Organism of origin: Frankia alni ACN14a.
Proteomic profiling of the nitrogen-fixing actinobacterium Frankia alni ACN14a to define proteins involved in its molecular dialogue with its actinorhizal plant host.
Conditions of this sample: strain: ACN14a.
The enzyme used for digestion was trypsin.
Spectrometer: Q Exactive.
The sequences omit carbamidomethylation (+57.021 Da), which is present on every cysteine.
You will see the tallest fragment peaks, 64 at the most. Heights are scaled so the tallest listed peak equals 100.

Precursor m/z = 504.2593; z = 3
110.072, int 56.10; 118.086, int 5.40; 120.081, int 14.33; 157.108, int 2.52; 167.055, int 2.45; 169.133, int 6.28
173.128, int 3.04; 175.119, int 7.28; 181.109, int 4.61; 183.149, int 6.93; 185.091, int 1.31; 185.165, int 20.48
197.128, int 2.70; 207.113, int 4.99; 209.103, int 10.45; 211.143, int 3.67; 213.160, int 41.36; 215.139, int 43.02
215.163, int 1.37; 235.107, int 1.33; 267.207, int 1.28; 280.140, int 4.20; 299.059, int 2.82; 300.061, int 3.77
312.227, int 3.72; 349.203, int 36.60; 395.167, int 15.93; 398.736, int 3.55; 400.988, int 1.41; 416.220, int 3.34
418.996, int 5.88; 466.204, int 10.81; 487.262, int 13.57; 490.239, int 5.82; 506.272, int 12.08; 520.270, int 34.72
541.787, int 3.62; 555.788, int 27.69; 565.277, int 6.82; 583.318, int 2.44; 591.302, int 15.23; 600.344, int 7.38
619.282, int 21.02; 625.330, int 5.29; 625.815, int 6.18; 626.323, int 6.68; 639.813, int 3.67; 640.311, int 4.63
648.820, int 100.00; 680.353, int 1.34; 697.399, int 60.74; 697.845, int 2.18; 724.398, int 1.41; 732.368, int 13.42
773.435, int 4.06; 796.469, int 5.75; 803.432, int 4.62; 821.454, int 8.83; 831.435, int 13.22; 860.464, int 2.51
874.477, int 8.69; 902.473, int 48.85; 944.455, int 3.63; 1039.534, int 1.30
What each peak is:
ion	m/z
y1	118.086
y2	215.139
b4	490.239
b5	619.282
b6	732.368
b7	831.435
b7²⁺	416.220
b8	902.473
b9	1039.534
b9²⁺	520.270
b10²⁺	555.788
b11²⁺	591.302
b12²⁺	648.820
y2-H2O	197.128
y9-H2O	874.477
b12-H2O²⁺	639.813
b12-NH3²⁺	640.311
internal-AH-CO	181.109
internal-IV-CO	185.165
internal-AH	209.103
internal-IV	213.160
internal-AHA	280.140
internal-HAAD	395.167
Imm-H	110.072
Imm-F	120.081
Peptide call: RFGEEIVAHAADPV, 0.99
Mods: none | Molecular formula: C67H103N19O21 | Bond coverage: 10 of 13 | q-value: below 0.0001 | Protein's organism: Frankia alni